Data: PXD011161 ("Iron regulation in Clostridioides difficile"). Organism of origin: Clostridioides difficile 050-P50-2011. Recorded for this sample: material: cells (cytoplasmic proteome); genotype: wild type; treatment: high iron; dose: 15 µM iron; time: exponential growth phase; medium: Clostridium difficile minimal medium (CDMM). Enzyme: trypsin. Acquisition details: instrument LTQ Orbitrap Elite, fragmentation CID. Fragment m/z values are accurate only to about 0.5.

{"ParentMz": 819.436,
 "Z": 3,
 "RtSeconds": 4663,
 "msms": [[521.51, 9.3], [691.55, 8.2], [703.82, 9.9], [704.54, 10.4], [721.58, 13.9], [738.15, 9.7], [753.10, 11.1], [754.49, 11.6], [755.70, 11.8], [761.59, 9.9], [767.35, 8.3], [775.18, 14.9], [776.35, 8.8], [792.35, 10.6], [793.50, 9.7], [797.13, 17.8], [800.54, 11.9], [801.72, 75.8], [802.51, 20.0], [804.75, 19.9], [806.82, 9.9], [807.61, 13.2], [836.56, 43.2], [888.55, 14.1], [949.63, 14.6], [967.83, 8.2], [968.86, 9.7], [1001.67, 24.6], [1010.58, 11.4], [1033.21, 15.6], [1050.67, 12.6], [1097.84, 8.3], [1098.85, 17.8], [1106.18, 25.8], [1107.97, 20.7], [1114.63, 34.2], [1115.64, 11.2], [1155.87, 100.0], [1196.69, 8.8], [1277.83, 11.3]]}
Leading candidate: LEYVAQALLIYETLDAEQFVK, 0.99
Modifications: none
Intensity explained: 52%
Cleavages seen: 12 of 20
Measured neutral mass: 2455.286 Da
What each peak is: 521.51 -> y4; 721.58 -> y6; 754.49 -> b13(2+); 836.56 -> y7; 888.55 -> b8; 949.63 -> y8; 968.86 -> b17(2+); 1001.67 -> b9; 1050.67 -> y9; 1098.85 -> y19-H2O(2+); 1106.18 -> b19(2+); 1107.97 -> y19(2+); 1114.63 -> b10; 1115.64 -> b10 13C; 1155.87 -> b20(2+); 1277.83 -> b11